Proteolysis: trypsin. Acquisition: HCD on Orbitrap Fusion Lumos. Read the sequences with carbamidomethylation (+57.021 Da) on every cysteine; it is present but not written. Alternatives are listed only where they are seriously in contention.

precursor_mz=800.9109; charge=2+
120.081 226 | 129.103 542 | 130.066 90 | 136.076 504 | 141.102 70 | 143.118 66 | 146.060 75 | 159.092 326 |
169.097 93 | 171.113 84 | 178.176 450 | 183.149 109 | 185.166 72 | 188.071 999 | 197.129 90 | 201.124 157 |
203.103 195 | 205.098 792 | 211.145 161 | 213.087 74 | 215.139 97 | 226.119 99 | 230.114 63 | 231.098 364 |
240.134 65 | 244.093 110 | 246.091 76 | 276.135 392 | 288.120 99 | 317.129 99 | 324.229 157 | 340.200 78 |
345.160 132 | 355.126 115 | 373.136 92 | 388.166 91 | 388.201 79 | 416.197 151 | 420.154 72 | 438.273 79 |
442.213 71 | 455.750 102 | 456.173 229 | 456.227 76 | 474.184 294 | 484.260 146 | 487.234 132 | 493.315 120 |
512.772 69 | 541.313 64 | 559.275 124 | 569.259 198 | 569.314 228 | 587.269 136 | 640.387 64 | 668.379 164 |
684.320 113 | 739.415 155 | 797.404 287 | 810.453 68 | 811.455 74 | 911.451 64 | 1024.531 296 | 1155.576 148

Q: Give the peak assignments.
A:
  159.092 imm W
  203.103 a2
  205.098 y1
  213.087 b2-H2O
  231.098 b2
  244.093 int. GAD
  246.091 int. GGM
  276.135 y2
  288.120 b3
  324.229 int. IPI
  345.160 int. GGMV
  373.136 int. EGAD
  438.273 int. PIIGG
  456.173 b5-H2O
  474.184 b5
  559.275 a6
  569.259 b6-H2O
  569.314 int. PIIGGM
  587.269 b6
  684.320 b7
  797.404 b8
  1024.531 b11
  1155.576 b12

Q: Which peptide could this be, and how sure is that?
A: TEGADIPIIGGMVAAW
Reliability: secure

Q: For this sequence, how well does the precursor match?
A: The calculated value is m/z 800.9056, and the resulting error is +6.6 ppm.